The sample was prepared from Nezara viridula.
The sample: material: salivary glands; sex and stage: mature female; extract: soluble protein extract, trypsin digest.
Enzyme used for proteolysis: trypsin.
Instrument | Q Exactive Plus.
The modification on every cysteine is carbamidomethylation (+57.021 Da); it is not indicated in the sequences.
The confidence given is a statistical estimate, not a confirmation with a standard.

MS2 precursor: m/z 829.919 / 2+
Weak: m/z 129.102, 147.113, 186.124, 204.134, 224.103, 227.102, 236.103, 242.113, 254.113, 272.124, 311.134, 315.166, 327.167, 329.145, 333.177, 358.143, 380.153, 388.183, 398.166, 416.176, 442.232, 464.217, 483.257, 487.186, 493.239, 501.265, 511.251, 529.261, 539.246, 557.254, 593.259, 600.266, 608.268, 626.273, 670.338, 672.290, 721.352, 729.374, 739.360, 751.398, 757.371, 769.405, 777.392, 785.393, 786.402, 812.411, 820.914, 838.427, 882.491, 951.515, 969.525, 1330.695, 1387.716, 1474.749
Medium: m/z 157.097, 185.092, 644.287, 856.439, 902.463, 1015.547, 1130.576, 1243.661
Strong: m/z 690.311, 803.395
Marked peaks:
| m/z | ion |
|---|---|
| 147.113 | y1 +K |
| 204.134 | y2 +G |
| 333.177 | y3 +E |
| 464.217 | y4 +M |
| 593.259 | y5 +E |
| 690.311 | y6 +P |
| 803.395 | y7 +L |
| 902.463 | y8 +V |
| 1015.547 | y9 +L |
| 1130.576 | y10 +D |
| 1243.661 | y11 +L |
| 1330.695 | y12 +S |
| 1387.716 | y13 +G |
| 1474.749 | y14 +S |
| 786.402 | y15 2+ +P |
| 185.092 | b2 +SP |
| 272.124 | b3 +S |
| 329.145 | b4 +G |
| 416.176 | b5 +S |
| 529.261 | b6 +L |
| 644.287 | b7 +D |
| 757.371 | b8 +L |
| 856.439 | b9 +V |
| 969.525 | b10 +L |
| 129.102 | y1-H2O |
| 186.124 | y2-H2O |
| 315.166 | y3-H2O |
| 785.393 | y7-H2O |
| 777.392 | y15-H2O 2+ |
| 254.113 | b3-H2O |
| 311.134 | b4-H2O |
| 398.166 | b5-H2O |
| 511.251 | b6-H2O |
| 626.273 | b7-H2O |
| 739.360 | b8-H2O |
| 838.427 | b9-H2O |
| 951.515 | b10-H2O |
| 157.097 | a2 |
| 388.183 | a5 |
| 501.265 | a6 |
| 729.374 | a8 |
| 820.914 | p-H2O 2+ |
| 224.103 | internal PSG-H2O |
| 227.102 | internal PE |
| 242.113 | internal PSG |
| 358.143 | internal PEM |
| 442.232 | internal PSGSL |
| 487.186 | internal PEME |
| 557.254 | internal PSGSLD |
Best hit: SPSGSLDLVLPEMEGK [0.99]
Calculated monoisotopic mass: 1657.8233 Da; Intensity explained: 92%; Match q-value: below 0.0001; Organism: Nezara viridula